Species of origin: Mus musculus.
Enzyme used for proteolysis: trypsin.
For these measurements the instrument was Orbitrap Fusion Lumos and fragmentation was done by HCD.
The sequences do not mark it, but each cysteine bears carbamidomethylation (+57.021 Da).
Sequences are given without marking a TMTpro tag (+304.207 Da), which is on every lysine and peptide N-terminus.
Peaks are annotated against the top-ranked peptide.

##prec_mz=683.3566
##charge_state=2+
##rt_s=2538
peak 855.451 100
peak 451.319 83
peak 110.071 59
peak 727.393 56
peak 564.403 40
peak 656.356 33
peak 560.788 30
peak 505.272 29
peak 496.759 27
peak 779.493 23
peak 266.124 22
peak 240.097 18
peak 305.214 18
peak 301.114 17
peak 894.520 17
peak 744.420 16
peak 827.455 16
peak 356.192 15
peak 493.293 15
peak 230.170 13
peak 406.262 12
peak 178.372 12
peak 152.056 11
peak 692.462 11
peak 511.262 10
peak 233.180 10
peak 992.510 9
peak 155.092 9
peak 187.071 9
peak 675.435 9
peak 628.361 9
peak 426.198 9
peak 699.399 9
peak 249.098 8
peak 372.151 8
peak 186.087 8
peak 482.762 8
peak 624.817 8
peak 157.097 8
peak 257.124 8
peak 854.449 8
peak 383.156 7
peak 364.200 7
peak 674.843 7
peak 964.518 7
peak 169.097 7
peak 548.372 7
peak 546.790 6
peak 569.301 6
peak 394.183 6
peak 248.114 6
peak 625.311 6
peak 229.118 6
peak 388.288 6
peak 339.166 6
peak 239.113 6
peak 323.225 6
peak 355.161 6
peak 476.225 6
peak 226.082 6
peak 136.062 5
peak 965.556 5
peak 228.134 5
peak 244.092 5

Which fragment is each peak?
- 511.262: y4
- 406.262: b1 +T
- 493.293: b2 +S
- 656.356: b3 +Y
- 727.393: b4 +A
- 855.451: b5 +Q
- 992.510: b6 +H
- 496.759: b6++
- 560.788: b7++ +Q
- 624.817: b8++ +Q
- 228.134: y2-H2O
- 229.118: y2-NH3
- 356.192: y3-H2O
- 628.361: a3
- 699.399: a4
- 827.455: a5
- 964.518: a6
- 674.843: precursor-NH3++
- 394.183: int(QHQ)
- 110.071: immonium H
- 305.214: whole tag

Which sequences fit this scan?
TSYAQHQQV
Certainty: 0.99
Alternatives: nothing close

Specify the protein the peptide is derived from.
Small ribosomal subunit protein eS1 (Rps3a, P97351), residues 153 to 161 (shared; other genes: 1).

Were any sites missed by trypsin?
Zero.

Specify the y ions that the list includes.
y4.